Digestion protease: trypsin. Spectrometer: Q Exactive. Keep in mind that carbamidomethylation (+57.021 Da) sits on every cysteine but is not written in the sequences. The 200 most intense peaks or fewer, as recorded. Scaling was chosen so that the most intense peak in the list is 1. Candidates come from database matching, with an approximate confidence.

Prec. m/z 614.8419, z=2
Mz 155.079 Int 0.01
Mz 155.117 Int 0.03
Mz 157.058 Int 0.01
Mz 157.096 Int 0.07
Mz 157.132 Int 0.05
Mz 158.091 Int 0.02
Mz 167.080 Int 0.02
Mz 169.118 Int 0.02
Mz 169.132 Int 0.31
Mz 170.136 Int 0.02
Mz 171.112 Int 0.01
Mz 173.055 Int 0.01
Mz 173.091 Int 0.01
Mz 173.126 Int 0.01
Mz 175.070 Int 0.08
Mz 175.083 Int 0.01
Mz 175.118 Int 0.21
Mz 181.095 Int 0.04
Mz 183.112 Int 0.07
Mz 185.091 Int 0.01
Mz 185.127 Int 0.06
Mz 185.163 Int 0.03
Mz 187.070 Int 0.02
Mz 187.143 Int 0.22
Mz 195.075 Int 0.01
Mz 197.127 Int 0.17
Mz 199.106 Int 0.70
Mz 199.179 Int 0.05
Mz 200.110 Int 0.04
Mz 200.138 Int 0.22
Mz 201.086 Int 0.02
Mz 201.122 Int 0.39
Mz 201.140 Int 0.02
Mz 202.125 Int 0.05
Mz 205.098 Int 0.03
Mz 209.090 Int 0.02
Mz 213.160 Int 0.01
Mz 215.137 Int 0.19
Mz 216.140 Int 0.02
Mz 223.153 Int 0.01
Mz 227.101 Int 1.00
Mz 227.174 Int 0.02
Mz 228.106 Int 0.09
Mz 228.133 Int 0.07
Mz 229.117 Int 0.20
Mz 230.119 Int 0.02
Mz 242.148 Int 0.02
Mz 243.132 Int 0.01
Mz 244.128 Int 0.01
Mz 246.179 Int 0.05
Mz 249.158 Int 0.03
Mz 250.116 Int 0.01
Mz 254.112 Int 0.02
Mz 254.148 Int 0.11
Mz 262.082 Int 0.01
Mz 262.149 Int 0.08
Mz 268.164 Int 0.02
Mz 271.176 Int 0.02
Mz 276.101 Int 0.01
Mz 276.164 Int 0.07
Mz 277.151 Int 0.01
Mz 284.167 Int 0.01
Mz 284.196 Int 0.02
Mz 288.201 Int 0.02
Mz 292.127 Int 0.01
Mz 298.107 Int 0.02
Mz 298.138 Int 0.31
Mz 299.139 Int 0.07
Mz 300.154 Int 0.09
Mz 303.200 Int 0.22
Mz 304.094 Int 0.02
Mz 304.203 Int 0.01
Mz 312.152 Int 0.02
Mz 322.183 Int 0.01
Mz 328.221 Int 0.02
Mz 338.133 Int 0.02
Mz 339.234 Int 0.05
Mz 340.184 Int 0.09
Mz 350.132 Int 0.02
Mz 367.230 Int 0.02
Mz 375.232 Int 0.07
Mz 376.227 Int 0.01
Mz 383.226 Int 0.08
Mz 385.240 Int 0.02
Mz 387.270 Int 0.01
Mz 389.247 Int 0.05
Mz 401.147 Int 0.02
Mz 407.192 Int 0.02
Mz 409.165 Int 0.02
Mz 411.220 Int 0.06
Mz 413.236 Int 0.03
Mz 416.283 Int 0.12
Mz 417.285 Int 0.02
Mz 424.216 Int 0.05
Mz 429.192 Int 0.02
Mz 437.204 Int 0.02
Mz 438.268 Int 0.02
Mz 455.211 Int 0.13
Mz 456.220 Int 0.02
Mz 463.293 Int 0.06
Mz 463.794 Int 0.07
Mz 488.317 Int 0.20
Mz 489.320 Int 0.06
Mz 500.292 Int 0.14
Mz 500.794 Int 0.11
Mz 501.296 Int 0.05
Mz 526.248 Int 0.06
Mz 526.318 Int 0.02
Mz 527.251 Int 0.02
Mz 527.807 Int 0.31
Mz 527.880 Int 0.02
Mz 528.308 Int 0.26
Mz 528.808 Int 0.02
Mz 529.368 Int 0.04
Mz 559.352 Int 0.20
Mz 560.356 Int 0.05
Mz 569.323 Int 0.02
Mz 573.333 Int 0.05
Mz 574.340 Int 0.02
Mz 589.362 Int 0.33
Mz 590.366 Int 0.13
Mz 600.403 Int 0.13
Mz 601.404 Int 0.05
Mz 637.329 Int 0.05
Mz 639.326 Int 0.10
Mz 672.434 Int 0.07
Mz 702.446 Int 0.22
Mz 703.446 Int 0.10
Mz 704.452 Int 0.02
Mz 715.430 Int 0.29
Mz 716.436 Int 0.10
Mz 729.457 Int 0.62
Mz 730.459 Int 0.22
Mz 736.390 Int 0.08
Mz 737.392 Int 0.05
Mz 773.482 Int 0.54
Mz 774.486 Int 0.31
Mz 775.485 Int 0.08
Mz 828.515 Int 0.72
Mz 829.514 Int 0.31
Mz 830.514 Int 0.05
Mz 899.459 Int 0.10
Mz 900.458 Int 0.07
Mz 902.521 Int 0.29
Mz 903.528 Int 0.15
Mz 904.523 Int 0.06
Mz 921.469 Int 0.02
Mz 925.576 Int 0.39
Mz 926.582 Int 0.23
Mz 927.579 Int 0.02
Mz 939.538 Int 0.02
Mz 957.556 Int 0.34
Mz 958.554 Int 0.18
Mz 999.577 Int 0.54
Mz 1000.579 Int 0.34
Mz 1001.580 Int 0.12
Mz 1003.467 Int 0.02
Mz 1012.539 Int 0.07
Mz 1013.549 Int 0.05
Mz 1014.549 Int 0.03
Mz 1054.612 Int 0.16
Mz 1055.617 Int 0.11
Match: DGMPVGIAVTLR
Assignment confidence: 50%
Other candidates: DGMPVGLAVTLR (50%)
Fragment assignments (top candidate):
729.46 y_7
925.58 y_9
926.58 y_9 13C
730.46 y_7 13C
175.12 y_1
559.35 y_5
488.32 y_4
254.15 PVG internal
463.79 y_9^2 13C
672.43 y_6
463.29 y_9^2
489.32 y_4 13C
389.25 y_3
560.36 y_5 13C
367.23 PVGI internal
288.20 y_2
438.27 PVGIA internal
304.09 b_3
242.15 GIA internal
927.58 y_9 13C2
271.18 y_2-NH3
284.20 IAV internal
158.09 y_1-NH3
385.24 IAVT internal
401.15 b_4
276.10 a_3
173.06 b_2